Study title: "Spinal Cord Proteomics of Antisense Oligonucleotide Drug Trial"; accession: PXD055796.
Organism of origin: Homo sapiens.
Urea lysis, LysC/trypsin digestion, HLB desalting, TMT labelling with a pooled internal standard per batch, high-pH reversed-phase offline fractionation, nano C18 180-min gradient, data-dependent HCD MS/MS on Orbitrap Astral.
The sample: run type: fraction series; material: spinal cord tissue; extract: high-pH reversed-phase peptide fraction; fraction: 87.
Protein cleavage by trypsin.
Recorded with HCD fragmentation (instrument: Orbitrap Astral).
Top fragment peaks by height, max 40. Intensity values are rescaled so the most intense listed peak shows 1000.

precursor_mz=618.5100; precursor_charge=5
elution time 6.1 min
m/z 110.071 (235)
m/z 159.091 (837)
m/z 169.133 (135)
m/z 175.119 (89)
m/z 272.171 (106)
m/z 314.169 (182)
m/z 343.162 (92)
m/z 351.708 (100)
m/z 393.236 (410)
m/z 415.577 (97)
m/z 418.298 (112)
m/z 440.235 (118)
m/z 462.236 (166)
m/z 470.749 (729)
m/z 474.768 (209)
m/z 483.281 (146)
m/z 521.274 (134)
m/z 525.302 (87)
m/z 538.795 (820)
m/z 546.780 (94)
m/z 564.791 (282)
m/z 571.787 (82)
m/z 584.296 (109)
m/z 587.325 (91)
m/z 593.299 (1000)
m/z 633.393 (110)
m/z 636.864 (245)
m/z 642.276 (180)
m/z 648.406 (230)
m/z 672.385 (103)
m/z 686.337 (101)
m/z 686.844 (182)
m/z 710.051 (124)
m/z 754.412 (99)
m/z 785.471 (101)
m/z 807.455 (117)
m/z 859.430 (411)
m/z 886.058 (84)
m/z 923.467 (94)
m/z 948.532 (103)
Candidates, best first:
* [TMTpro]-LMVHYQPVAGSDDWGSTPTEQGRPR (prob. 99%)
Mods: a TMTpro tag on the N-terminus
Molecular formula: C128[13C]7H207N37[15N]2O42S
Intensity explained: 80%
Cleavages seen: 15 of 24
Source protein: Triacylglycerol hydrolase DDHD2 (DDHD2, O94830)
Protein's organism: Homo sapiens
Residues the ladder does not order: M2-V3, G10-D13, P18-R23
Assignments:
110.071	immonium H
159.091	immonium W
175.119	y1
272.171	y2
314.169	y8³⁺
343.162	GSTP internal
393.236	b4²⁺
418.298	b1
462.236	y8-NH3²⁺
470.749	y8²⁺
474.768	b5²⁺
521.274	y9²⁺
538.795	b6²⁺
564.791	y10²⁺
584.296	y11-H2O²⁺
587.325	b7²⁺
593.299	y11²⁺
636.864	b8²⁺
648.406	b3
672.385	b9²⁺
686.337	y12²⁺
785.471	b4
859.430	b13²⁺
923.467	y8-NH3
948.532	b5